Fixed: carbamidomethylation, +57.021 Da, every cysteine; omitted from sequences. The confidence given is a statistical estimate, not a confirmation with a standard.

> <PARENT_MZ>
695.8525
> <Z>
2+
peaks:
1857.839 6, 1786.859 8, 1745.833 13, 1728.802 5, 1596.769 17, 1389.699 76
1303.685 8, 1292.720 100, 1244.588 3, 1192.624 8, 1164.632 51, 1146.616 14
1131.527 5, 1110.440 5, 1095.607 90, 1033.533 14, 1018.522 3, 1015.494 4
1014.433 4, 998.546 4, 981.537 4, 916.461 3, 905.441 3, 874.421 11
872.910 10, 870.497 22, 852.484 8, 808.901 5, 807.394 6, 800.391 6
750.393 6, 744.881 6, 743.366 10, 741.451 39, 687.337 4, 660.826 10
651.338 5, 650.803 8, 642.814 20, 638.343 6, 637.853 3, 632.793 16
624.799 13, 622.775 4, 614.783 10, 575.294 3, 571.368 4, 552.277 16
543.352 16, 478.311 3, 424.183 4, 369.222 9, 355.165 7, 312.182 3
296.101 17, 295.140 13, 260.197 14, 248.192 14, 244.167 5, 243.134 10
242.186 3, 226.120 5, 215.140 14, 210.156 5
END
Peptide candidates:
1) KS(+79.97)PQEPTPSVIK - 0.99
Mods: phosphorylation on S2
Elemental formula: C58H100N15O22P
Calculated monoisotopic mass: 1389.6905 Da
Precursor mass error: -0.0 ppm
Matched intensity: 40%
Bond coverage: 7 of 11
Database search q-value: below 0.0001
Source protein: ETS domain-containing protein Elk-4 (ELK4, P28324)
Position in protein: 179-190
Order not shown by the fragments: K1-S2, P6-T7, P8-V10
Fragment annotation: y2-H2O at 242.186 | y2 at 260.197 | b2 at 296.101 | int PQE at 355.165 | y5 at 543.352 | b5-H3PO4 at 552.277 | prec-NH3++ at 687.337 | y7 at 741.451 | b7-H3PO4 at 750.393 | y8-H2O at 852.484 | y8 at 870.497 | y9-NH3 at 981.537 | y9 at 998.546 | b9-H2O at 1014.433 | b10-H3PO4 at 1033.533 | y10 at 1095.607 | b10 at 1131.527 | b11-H3PO4 at 1146.616 | y11-H3PO4 at 1164.632 | b11 at 1244.588

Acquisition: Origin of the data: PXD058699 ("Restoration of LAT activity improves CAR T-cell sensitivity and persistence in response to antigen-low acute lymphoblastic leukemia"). The material is from Homo sapiens. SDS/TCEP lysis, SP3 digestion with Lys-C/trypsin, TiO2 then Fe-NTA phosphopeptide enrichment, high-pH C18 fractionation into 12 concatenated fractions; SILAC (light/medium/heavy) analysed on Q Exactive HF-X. The proteins were cleaved with trypsin. Tandem mass spectra were obtained on Q Exactive HF-X. The software merged each recognised isotope cluster into one peak at charge 1.